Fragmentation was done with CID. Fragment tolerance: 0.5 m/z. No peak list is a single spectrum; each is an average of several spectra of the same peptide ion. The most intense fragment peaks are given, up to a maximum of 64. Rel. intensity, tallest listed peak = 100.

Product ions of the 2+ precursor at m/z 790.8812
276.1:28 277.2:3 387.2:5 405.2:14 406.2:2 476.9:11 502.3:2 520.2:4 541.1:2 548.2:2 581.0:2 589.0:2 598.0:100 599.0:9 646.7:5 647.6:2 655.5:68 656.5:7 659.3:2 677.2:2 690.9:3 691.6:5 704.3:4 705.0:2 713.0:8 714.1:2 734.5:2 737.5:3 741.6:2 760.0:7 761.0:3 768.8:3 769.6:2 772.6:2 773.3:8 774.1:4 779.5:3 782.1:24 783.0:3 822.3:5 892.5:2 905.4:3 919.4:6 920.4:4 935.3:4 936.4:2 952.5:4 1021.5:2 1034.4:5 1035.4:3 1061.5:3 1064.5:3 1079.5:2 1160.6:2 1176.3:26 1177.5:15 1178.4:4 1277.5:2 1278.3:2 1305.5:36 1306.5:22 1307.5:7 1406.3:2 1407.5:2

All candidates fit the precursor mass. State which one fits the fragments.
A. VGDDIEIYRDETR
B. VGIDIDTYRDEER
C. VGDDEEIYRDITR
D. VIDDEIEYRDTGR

Chosen: A (VGDDIEIYRDETR). b and y ions matched: 18 for A, 9 for B, 10 for C and 3 for D.

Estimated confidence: 99%
Peaks accounted for:
mz,ion
598.0,y9++
655.5,y10++
1305.5,b11
276.1,y2
782.1,precursor-H2O++
1306.5,b11 iso1
405.2,y3
476.9,y7++
713.0,y11++
822.3,y6-NH3
520.2,y4
952.5,y7
1064.5,y8-NH3
1061.5,b9
905.4,b8
406.2,y3 iso1
659.3,y5-NH3